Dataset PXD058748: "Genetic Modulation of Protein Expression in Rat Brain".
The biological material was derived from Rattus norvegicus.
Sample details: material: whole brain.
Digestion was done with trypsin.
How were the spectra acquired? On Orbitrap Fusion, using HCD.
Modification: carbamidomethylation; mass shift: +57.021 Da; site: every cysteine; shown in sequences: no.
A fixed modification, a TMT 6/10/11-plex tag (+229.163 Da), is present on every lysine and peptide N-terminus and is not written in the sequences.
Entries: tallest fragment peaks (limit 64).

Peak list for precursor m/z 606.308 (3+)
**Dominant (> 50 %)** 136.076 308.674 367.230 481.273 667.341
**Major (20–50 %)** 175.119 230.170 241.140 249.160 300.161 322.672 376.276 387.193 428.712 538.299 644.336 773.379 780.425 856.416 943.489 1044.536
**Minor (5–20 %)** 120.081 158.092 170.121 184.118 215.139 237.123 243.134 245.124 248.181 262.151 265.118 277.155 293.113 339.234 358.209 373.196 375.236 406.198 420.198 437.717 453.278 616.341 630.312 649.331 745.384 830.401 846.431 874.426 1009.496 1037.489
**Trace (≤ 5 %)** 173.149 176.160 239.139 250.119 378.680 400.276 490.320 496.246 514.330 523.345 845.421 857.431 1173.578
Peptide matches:
1) HNYETYLEYISR (confidence 0.99)
Calculated mass: 1815.8995 Da | Explained intensity: 81% | Bonds covered: 11 of 11 | From protein: Membrane-associated guanylate kinase, WW and PDZ domain-containing protein 2 (Magi2, O88382) | Organism: Rattus norvegicus
Peak assignments: {"136.076": "imm(Y)", "481.273": "b2", "367.230": "b1", "667.341": "y5", "230.170": "whole tag", "538.299": "y4", "780.425": "y6", "241.140": "b2++", "428.712": "b5-H2O++", "773.379": "b4", "943.489": "y7", "856.416": "b5-H2O", "387.193": "b4++", "1044.536": "y8", "322.672": "b3++", "249.160": "int YL-CO", "175.119": "y1", "644.336": "b3", "874.426": "b5", "265.118": "int TY", "245.124": "y2-NH3", "406.198": "int YLE", "616.341": "a3", "375.236": "y3", "237.123": "int TY-CO", "649.331": "y5-H2O", "243.134": "int LE", "262.151": "y2", "437.717": "b5++", "293.113": "int YE", "339.234": "a1", "453.278": "a2", "158.092": "y1-NH3", "745.384": "a4", "277.155": "int YL", "1037.489": "b6", "358.209": "y3-NH3", "215.139": "int LE-CO", "184.118": "b1++", "846.431": "a5", "1009.496": "a6", "378.680": "b4-NH3++", "1173.578": "y9"}